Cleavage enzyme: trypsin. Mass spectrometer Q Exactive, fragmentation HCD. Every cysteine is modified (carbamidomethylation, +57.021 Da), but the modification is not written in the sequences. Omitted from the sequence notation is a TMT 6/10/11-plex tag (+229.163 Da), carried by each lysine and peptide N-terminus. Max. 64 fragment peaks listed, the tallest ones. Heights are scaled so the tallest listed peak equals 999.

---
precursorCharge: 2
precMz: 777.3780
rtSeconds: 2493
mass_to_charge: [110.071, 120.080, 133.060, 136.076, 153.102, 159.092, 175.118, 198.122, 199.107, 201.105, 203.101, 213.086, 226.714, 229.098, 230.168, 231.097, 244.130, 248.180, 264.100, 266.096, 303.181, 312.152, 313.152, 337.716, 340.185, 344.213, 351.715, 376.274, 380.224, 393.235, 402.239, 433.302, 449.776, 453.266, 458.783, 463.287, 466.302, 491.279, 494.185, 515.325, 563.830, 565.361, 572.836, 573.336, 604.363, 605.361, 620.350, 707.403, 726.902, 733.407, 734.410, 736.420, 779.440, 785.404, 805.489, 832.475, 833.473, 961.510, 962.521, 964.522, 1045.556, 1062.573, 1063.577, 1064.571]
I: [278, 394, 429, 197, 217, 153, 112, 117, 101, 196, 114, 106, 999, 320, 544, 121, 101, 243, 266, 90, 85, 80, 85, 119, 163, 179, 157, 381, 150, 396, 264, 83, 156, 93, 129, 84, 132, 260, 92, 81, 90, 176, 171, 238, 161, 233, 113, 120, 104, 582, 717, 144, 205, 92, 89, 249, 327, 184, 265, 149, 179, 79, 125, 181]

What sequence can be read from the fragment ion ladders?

The uncharged mass of the precursor at m/z 777.3780 (2+) is 1552.741 Da.

From the N-terminus, the b series, with one proton (1.007) as its origin:
b1 344.213: +343.206 = N with the terminal +229.16
b2 491.279: +147.066 = F
b3 604.363: +113.084 = L/I
b4 733.407: +129.044 = E
b5 832.475: +99.068 = V
b6 961.510: +129.035 = E
b7 1062.573: +101.063 = T
Interval from the last b ion to the full peptide (MH+ less H2O): 473.17 = residues not identified by this step

Combined: NFLEVET[473.17 Da]. These steps give only the mass of each gap. I and L are not distinguished.

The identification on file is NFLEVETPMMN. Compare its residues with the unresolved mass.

The gap of 473.17 is PMMN, calculated 473.177.
Total: 1552.747 Da calculated, 1552.741 Da from the precursor.

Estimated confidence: near certain, 99%
Annotated peaks: 733.407 [b4], 230.168 [whole tag], 133.060 [y1], 120.080 [immonium F], 264.100 [y2], 491.279 [b2], 832.475 [b5], 961.510 [b6], 344.213 [b1], 604.363 [b3], 463.287 [a2], 1062.573 [b7]